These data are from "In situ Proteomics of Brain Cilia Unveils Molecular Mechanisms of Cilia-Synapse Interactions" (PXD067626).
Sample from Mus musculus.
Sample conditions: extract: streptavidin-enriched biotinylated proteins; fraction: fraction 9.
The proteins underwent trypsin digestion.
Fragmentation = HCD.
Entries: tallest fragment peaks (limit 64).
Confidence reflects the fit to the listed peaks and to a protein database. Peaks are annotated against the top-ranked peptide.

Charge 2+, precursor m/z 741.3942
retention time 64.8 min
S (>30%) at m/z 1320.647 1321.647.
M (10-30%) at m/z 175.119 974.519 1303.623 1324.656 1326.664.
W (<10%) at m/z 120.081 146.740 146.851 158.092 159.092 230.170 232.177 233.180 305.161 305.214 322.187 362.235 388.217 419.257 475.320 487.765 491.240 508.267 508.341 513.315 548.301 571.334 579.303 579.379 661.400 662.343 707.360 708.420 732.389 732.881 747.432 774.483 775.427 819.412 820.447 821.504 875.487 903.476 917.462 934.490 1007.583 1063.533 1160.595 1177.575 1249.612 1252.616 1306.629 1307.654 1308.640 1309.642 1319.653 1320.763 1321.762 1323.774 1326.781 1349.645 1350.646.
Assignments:
| m/z | ion |
|---|---|
| 175.119 | y_1 |
| 322.187 | y_2 |
| 508.267 | y_3 |
| 579.303 | y_4 |
| 707.360 | y_5 |
| 820.447 | y_6 |
| 934.490 | y_7 |
| 1063.533 | y_8 |
| 419.257 | b_1 |
| 548.301 | b_2 |
| 662.343 | b_3 |
| 775.427 | b_4 |
| 903.476 | b_5 |
| 974.519 | b_6 |
| 1160.595 | b_7 |
| 158.092 | y_1-NH3 |
| 305.161 | y_2-NH3 |
| 491.240 | y_3-NH3 |
| 917.462 | y_7-NH3 |
| 747.432 | a_4 |
| 875.487 | a_5 |
| 732.389 | precursor-H2O++ |
| 732.881 | precursor-NH3++ |
| 120.081 | immonium F |
| 159.092 | immonium W |
| 305.214 | cleaved tag |
Sequence: (+304.21)-NENLQAWFR
Estimated confidence: 99%
Mods: a TMTpro tag on the N-terminus
Calculated monoisotopic mass: 1480.7748 Da
Precursor error: -0.6 ppm
Matched intensity: 28%
Cleavages seen: 8 of 8
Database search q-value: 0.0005
Precursor neutral mass: 1480.774 Da